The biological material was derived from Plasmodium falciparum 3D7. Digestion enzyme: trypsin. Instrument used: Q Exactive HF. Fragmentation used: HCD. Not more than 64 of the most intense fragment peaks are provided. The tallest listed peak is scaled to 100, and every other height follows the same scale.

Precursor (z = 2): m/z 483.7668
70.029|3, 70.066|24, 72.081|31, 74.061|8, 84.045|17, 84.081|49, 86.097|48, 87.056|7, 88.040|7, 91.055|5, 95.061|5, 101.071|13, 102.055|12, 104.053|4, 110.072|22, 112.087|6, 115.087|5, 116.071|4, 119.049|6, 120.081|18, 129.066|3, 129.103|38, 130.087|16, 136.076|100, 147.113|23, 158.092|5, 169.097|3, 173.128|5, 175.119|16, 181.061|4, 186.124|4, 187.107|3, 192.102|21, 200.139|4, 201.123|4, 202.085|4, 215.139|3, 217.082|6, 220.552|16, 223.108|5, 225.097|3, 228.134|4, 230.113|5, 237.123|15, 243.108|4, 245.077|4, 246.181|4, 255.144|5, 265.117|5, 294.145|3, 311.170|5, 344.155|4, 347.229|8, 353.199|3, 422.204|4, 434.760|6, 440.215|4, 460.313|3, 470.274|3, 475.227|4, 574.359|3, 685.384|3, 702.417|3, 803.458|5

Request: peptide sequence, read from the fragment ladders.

For precursor m/z 483.7668 and charge 2+: neutral mass 965.519 Da.

y ladder as read from the C-terminus, with water plus a proton (19.018) as the base:
y1 147.113: +128.095 = K
y2 246.181: +99.068 = V
y3 347.229: +101.048 = T
y4 460.313: +113.084 = L/I
y5 574.359: +114.046 = N
y6 702.417: +128.058 = Q
y7 803.458: +101.041 = T
Last y -> MH+ (whole peptide): 163.07 = Y

The assignment is YTQNITVK, and calculation gives its mass as 965.518 Da. These steps cannot tell L from I.

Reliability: 0.99
Ion assignments: 147.113 y1; 246.181 y2; 347.229 y3; 460.313 y4; 574.359 y5; 702.417 y6; 803.458 y7; 265.117 b2; 129.103 y1-H2O; 130.087 y1-NH3; 685.384 y6-NH3; 237.123 a2; 344.155 internal TQN; 72.081 imm V; 74.061 imm T; 84.045 imm Q-NH3; 84.081 imm K-NH3; 86.097 imm L/I; 87.056 imm N; 101.071 imm Q; 136.076 imm Y